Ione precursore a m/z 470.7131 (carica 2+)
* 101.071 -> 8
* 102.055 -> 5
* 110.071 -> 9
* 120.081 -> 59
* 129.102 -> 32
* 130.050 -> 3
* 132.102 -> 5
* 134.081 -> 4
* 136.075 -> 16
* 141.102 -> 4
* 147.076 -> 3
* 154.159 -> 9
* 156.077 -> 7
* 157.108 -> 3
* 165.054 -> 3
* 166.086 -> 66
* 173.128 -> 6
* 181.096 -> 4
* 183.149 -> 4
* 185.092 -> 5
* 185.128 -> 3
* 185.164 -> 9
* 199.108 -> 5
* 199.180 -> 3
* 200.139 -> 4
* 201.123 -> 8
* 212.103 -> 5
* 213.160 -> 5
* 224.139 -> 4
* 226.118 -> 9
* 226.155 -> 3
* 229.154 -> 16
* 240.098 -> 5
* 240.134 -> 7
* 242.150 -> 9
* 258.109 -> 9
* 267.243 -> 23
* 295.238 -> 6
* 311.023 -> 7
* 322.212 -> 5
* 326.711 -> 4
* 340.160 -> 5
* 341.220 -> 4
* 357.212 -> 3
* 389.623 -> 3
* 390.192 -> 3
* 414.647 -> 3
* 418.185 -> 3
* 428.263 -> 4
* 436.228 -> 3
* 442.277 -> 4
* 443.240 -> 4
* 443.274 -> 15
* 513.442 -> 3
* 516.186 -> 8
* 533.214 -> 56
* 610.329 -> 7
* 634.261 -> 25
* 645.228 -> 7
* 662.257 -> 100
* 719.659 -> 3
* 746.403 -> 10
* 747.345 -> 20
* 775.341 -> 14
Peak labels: immonium E 102.06, immonium F 120.08, y1 166.09, b4-H2O++ 258.11, a3 390.19, b3 418.19, b4-NH3 516.19, b4 533.21, a5 634.26, b5-NH3 645.23, b5 662.26, a6 747.35, b6 775.34
Putative peptide: RC[+57.0215]TDELF
Match confidence: probable
Not ruled out: none
Mods: carbamidomethylation on C2 | Elemental formula: C39H61N11O14S | Monoisotopic mass: 939.4120 Da | Precursor mass error: -0.4 ppm | Share of listed intensity explained: 52% | Bond coverage: 4 of 6 | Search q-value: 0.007 | Species: Caenorhabditis elegans | Order not shown by the fragments: R1-T3

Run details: The sample analysed here came from Caenorhabditis elegans. For digestion, chymotrypsin was used.